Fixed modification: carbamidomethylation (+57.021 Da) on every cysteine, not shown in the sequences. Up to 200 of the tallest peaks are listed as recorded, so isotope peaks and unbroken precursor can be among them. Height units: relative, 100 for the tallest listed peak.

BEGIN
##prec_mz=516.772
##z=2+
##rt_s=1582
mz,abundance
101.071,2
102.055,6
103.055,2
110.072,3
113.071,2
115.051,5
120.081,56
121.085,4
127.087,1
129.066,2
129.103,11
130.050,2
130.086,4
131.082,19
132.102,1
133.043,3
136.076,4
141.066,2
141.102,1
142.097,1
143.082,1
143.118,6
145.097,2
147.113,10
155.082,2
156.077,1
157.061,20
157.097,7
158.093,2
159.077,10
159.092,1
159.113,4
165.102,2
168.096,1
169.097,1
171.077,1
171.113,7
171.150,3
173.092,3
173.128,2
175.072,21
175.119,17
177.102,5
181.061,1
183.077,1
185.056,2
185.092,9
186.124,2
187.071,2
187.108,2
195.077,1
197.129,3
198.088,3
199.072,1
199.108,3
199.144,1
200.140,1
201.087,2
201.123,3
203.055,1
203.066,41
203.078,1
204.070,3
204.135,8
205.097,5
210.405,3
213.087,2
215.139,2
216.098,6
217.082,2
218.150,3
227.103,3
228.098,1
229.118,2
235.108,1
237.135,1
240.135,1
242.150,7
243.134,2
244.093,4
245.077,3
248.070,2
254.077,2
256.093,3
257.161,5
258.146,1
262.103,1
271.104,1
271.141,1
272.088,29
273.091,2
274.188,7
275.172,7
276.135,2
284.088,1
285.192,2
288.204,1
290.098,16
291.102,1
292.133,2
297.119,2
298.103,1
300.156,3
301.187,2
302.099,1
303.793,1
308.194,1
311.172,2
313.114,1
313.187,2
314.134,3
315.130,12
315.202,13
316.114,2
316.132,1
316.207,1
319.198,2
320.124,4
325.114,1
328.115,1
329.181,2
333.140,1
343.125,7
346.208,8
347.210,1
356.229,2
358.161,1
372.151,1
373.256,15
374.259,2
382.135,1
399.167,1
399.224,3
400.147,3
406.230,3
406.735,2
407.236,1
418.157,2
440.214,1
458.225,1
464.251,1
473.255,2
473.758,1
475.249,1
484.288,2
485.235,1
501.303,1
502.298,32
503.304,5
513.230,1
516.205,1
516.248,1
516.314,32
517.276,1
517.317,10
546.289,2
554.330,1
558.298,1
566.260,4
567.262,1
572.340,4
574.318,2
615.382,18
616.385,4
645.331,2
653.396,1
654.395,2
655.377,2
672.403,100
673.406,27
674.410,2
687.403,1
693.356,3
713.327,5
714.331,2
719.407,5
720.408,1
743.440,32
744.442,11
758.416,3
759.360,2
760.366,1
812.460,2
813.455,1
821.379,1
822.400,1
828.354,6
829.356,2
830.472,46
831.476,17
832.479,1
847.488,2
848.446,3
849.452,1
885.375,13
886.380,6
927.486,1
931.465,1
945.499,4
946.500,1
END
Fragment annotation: y1 at 147.113; y2 at 218.150; y3 at 315.202; y5 at 501.303; y6 at 572.340; y7 at 719.407; y8 at 848.446; y9 at 945.499; y9^2 at 473.255; b2 at 185.092; b3 at 314.134; y1-H2O at 129.103; y1-NH3 at 130.086; y2-H2O at 200.140; y2-NH3 at 201.123; y5-H2O^2 at 242.150; y6-H2O at 554.330; y9-H2O at 927.486; y9-H2O^2 at 464.251; a2 at 157.097; immonium E at 102.055; immonium F at 120.081; immonium F M+1 at 121.085; y3 M+1 at 316.207; y9^2 M+1 at 473.758; y7 M+1 at 720.408; y8 M+1 at 849.452; y9 M+1 at 946.500
Interpretation: SPEFASVPAK (strong)
Modifications: none
Formula: C47H73N11O15
Share of listed intensity explained: 16%

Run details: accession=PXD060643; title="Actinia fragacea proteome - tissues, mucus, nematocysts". Source organism: Actinia fragacea. Peptides were produced with trypsin as the protease. MS instrument: Q Exactive HF | fragmentation: HCD.